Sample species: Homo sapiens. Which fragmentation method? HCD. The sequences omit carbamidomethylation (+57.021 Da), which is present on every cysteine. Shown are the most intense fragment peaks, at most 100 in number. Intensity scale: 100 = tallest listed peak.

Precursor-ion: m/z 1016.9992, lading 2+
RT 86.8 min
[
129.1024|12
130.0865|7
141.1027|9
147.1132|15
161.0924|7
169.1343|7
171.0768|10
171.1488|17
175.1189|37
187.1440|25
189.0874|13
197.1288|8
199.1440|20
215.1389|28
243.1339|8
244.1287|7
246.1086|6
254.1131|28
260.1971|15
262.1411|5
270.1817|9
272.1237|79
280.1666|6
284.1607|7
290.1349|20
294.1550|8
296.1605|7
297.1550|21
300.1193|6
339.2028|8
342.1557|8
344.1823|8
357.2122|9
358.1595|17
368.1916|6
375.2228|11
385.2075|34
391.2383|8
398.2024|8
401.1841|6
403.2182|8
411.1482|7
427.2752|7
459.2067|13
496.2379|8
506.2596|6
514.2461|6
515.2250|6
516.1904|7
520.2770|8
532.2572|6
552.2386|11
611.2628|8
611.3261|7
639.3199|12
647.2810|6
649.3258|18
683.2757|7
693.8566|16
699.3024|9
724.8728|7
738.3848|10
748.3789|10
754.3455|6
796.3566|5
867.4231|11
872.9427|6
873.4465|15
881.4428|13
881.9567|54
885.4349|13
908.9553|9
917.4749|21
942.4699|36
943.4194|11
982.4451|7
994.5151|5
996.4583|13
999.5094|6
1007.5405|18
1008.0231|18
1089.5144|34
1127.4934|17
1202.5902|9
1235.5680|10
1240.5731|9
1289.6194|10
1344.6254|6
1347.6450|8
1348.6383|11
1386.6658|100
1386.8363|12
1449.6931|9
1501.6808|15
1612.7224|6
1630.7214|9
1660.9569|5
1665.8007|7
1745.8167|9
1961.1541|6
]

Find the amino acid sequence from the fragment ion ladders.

A precursor at m/z 1016.9992 with charge 2+ means a neutral mass of 2031.984 Da.

y series read C-terminus first; origin at water plus a proton (19.018):
y1 147.1132: +128.0954 = K
y2 260.1971: +113.0839 = L/I
y3 391.2383: +131.0412 = M
y4 520.2770: +129.0387 = E
y5 649.3258: +129.0488 = E
y6 748.3789: +99.0531 = V
y7 885.4349: +137.0560 = H
y8 942.4699: +57.0350 = G
Spacing between the final y ion and MH+: 1090.52 = a stretch of undetermined residues

b series | from N-terminus | start H+ (1.007):
b2 189.0874: +188.0801 = perhaps G + M, or S + T (order unknown)
b3 290.1349: +101.0475 = T
b4 403.2182: +113.0833 = L/I
b5 532.2572: +129.0390 = E
b6 647.2810: +115.0238 = D

Joining the ladders at b 647.2810 and y 942.4699: 444.25 = a stretch of undetermined residues

Combined: [gap 188.0801]TLED[gap 444.25]GHVEEMLK. These steps give only the mass of each gap. Any L could be I.

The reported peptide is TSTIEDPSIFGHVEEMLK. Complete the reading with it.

TS accounts for the 188.0801 gap (calc. 188.080).
PSIF accounts for the 444.25 gap (calc. 444.237).
The peptide's calculated mass is 2031.982 Da.

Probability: 0.99
Interpreted peaks:
y1 147.11
y2 260.20
y3 391.24
y4 520.28
y5 649.33
y6 748.38
y7 885.43
y8 942.47
y12(2+) 693.86
b2 189.09
b3 290.13
b4 403.22
b5 532.26
b6 647.28
y1-H2O 129.10
y1-NH3 130.09
y7-H2O 867.42
b2-H2O 171.08
b3-H2O 272.12
b4-H2O 385.21
b5-H2O 514.25
a2 161.09
a3 262.14
a4 375.22
GHV internal 294.16
DPS internal 300.12
FGH internal 342.16
TIE internal 344.18
IED internal 358.16
TIED internal 459.21
PSIFGH internal 639.32